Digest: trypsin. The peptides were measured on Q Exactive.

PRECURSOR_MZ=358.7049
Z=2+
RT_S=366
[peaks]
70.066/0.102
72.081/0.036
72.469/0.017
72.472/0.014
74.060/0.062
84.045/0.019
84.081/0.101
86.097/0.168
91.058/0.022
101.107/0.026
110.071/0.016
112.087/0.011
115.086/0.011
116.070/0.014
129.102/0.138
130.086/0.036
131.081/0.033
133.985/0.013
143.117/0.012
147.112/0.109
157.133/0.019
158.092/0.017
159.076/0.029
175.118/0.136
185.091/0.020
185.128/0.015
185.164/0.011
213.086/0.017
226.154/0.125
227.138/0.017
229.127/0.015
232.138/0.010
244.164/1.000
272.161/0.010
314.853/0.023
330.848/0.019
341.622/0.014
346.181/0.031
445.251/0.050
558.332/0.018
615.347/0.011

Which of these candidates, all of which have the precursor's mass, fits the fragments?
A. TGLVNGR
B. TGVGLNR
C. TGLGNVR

Select A (TGLVNGR).

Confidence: 99%
Identified fragments: {"a3": 244.164, "imm. L/I": 86.097, "y1": 175.118, "a1": 74.060, "y4": 445.251, "imm. V": 72.081, "a2": 131.081, "y3": 346.181, "b2": 159.076, "y5": 558.332, "y1-NH3": 158.092, "imm. R-NH3": 112.087, "y6": 615.347, "y2": 232.138, "b3": 272.161}